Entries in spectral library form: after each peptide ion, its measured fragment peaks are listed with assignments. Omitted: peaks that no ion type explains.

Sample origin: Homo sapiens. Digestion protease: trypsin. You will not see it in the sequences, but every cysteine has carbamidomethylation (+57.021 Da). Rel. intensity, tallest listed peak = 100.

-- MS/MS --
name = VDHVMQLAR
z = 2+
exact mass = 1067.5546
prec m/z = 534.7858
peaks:
215.099,3%(b2)  225.096,4%(DH-CO internal)  253.090,7%(DH internal)
334.150,3%(b3-H2O)  347.159,2%(b6-NH3^2)  352.160,24%(b3)
423.233,10%(a4)  427.737,18%(y7^2)  433.227,7%(b4-H2O)
451.228,16%(b4)  476.241,3%(y8-H2O^2)  487.301,20%(y4)
496.235,2%(HVMQ internal)  526.274,4%(p-NH3^2)  582.276,4%(b5)
618.337,100%(y5)  700.381,2%(y6-NH3)  710.333,3%(b6)
717.411,57%(y6)  854.466,37%(y7)  969.492,35%(y8)
1068.561,41%(p)
Confidence: firm, 99%